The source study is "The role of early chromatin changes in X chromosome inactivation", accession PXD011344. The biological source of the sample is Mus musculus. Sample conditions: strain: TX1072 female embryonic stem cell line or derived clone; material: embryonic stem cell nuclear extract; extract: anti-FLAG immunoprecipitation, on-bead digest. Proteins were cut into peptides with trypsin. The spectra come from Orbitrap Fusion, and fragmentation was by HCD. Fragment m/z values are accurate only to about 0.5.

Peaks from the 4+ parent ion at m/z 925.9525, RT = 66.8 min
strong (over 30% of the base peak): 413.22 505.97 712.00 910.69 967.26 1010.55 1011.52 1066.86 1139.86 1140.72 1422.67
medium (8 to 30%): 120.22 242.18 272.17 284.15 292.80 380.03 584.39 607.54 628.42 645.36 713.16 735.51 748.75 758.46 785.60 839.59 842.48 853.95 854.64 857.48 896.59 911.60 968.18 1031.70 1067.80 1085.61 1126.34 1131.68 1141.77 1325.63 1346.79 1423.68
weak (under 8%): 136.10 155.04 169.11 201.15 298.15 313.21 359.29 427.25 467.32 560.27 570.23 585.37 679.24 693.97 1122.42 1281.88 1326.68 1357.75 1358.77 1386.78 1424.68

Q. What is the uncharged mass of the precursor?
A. 3699.781 Da [(m/z − 1.00728) × 4].

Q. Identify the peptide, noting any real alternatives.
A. VECEGLHSETPKADPLILQAFPGEEPAEEPQSPR
How sure: 99%
Also possible: -

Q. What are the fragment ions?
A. 120.22 -> imm F | 201.15 -> a2 | 272.17 -> y2 | 292.80 -> y5^2 | 359.29 -> y3 | 505.97 -> y9^2 | 570.23 -> y10^2 | 584.39 -> y5 | 585.37 -> y5 M+1 | 607.54 -> b17^3 | 645.36 -> b18^3 | 712.00 -> y13^2 | 748.75 -> b14^2 | 785.60 -> y14^2 | 842.48 -> y7 | 853.95 -> b16^2 | 896.59 -> y8-NH3 | 910.69 -> b17^2 | 967.26 -> b18^2 | 1010.55 -> y9 | 1011.52 -> y9 M+1 | 1066.86 -> b20^2 | 1085.61 -> b10 | 1122.42 -> y10-NH3 | 1139.86 -> y10 or b21^2 | 1281.88 -> b24^2 | 1325.63 -> y12 | 1326.68 -> y12 M+1 | 1422.67 -> y13

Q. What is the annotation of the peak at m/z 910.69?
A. Ion: b17^2. m/z: 910.69. Corresponds to the first 17 residues (VECEGLHSETPKADPLI), charge 2+.

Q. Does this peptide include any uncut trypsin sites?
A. 1, after K12.

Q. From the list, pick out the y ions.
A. y2, y3, y5, y7, y9, y10, y12, y13 and y14.

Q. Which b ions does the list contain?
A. b10, b14, b16, b17, b18, b20 and b24.